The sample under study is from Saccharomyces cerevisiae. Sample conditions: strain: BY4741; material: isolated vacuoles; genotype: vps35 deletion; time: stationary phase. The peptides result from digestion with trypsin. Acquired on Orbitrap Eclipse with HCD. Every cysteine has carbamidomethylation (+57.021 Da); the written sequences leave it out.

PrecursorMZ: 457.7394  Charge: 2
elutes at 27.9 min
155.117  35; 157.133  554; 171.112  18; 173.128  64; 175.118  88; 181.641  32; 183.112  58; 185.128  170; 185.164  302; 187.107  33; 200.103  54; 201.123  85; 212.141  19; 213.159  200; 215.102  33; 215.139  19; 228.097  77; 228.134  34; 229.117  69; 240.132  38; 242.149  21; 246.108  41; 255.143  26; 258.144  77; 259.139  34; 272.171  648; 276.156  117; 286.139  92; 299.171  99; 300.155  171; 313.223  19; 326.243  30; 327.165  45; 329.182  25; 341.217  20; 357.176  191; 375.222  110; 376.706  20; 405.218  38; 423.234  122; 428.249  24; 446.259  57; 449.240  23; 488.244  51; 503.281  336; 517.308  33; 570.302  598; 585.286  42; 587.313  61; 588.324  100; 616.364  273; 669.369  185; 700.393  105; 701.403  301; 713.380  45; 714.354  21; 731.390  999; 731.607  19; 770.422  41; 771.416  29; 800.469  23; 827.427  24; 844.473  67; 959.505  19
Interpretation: SGTVFFTR, probability 99%
PTMs: none
Formula: C42H63N11O12
Calculated monoisotopic mass: 913.4658 Da
Error: -1.7 ppm
Intensity explained: 17%
Order not shown by the fragments: S1-G2, F6-T7
What each peak is: y1 (175.118), y3 (423.234), y4 (570.302), y5 (669.369), y6 (770.422), b3 (246.108), y2-17 (259.139), y6-18^2 (376.706), b3-18 (228.097), b4-18 (327.165)